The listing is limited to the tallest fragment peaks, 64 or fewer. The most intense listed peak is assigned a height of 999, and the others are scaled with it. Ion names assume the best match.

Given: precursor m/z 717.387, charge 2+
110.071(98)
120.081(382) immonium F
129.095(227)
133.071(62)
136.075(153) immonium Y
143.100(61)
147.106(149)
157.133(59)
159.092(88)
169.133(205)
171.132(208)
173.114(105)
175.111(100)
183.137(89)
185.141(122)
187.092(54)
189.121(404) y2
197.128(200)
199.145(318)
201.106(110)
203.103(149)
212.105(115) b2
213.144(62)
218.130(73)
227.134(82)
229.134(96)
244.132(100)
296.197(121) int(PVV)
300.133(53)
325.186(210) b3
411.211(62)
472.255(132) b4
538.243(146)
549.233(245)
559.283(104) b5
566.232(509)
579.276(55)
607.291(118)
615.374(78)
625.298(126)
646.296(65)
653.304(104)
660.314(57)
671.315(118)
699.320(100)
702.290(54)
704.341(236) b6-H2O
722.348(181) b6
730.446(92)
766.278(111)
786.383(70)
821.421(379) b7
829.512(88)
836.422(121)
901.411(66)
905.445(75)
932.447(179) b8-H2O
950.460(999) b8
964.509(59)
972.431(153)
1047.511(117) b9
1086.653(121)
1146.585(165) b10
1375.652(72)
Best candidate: NPLFSYVEPVVVA, probability 98%
Mods: none; Elemental formula: C69H104N14O19; Monoisotopic mass: 1432.7602 Da; Backbone bonds with an ion: 10 of 12; Observed mass: 1432.759 Da; Termini: one end was not made by the enzyme; Order taken from the database: N1-P2, V12-A13

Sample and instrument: Protease for the digest: trypsin.